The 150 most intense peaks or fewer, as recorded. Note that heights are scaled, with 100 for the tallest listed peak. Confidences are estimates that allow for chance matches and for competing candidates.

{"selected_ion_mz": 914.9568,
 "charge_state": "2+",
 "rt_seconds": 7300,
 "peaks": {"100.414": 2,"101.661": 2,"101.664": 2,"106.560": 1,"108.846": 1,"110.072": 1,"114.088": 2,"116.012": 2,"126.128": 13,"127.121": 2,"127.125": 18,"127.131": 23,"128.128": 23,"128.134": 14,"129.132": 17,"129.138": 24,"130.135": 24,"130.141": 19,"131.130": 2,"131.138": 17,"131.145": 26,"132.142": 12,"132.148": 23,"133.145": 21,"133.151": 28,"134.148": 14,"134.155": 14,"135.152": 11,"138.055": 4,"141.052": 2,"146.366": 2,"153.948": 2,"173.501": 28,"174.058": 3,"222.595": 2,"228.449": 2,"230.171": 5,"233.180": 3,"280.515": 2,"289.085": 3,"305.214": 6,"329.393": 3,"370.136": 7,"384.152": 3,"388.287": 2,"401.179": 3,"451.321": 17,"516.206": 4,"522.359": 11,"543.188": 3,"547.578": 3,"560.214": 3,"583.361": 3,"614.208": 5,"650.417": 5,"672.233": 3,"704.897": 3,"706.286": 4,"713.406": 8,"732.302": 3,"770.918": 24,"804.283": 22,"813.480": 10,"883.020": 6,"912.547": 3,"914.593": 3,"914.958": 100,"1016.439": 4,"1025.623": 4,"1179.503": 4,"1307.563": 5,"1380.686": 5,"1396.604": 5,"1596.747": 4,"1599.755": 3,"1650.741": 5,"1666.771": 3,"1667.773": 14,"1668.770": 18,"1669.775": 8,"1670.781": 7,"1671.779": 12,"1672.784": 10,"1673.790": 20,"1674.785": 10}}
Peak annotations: 914.96 is precursor 2+ | 133.15 is reporter | 131.15 is reporter | 130.14 is reporter | 129.14 is reporter | 770.92 is y10 2+ | 132.15 is reporter | 127.13 is reporter | 128.13 is reporter | 804.28 is b6 | 133.15 is reporter | 130.14 is reporter | 127.13 is reporter | 131.14 is reporter | 451.32 is y1 | 129.13 is reporter | 134.16 is reporter | 134.15 is reporter | 128.13 is reporter | 126.13 is reporter | 132.14 is reporter | 135.15 is reporter | 522.36 is y2 | 813.48 is y4 | 713.41 is y9 2+ | 305.21 is whole tag | 650.42 is y3 | 1307.56 is b10 | 1179.50 is b9 | 1016.44 is b8 | 516.21 is internal-DDRE | 1025.62 is y6 | 704.90 is y9-NH3 2+ | 560.21 is b4 | 401.18 is internal-DRE | 672.23 is b5-NH3 | 543.19 is b4-NH3 | 174.06 is b1 | 289.09 is b2 | 912.55 is y5 | 127.12 is reporter
Peptide: [Acetyl]-MDDREDLVYQAK[TMTpro] (prob. 99%)
Elemental formula: C72[13C]7H126N18[15N]2O27S
Matched intensity: 72%
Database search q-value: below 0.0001
Protein match: 14-3-3 protein epsilon (Ywhae, P62259)

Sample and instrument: The sample was prepared from Mus musculus. Digestion: trypsin. Spectra were recorded on Orbitrap Fusion using HCD fragmentation.